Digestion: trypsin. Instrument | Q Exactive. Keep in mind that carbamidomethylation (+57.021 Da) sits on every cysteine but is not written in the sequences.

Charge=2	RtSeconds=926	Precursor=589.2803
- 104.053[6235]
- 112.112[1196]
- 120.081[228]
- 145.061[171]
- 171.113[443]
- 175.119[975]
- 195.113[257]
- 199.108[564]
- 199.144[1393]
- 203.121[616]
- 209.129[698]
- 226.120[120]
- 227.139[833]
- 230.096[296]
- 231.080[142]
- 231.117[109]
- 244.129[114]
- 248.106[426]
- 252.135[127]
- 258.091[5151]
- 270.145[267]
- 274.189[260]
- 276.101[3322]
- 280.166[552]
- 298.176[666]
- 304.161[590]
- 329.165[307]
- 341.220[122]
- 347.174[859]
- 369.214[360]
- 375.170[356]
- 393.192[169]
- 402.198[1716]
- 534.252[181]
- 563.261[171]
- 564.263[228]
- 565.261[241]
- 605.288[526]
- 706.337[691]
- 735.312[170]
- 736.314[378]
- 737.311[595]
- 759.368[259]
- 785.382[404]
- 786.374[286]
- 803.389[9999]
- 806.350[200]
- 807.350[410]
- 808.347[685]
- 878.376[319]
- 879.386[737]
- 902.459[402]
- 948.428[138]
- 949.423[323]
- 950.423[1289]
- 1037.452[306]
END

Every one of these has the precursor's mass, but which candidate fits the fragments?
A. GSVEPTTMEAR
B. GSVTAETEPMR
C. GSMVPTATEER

It's C: GSMVPTATEER. Match counts for b and y ions: 3 for A, 3 for B and 11 for C.

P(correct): 0.99
Fragment ions: 803.389 = y7, 104.053 = M immonium, 258.091 = b3-H2O, 276.101 = b3, 402.198 = y7^2, 175.119 = y1, 347.174 = a4, 706.337 = y6, 298.176 = int(VPT), 203.121 = int(MV-CO), 304.161 = y2, 199.108 = int(PT), 280.166 = int(VPT-H2O), 605.288 = y5, 171.113 = int(PT-CO), 248.106 = a3, 785.382 = y7-H2O, 902.459 = y8, 369.214 = int(VPTA), 375.170 = b4, 270.145 = int(PTA), 534.252 = y4, 145.061 = b2, 393.192 = y7-H2O^2, 252.135 = int(PTA-H2O), 231.117 = int(MV)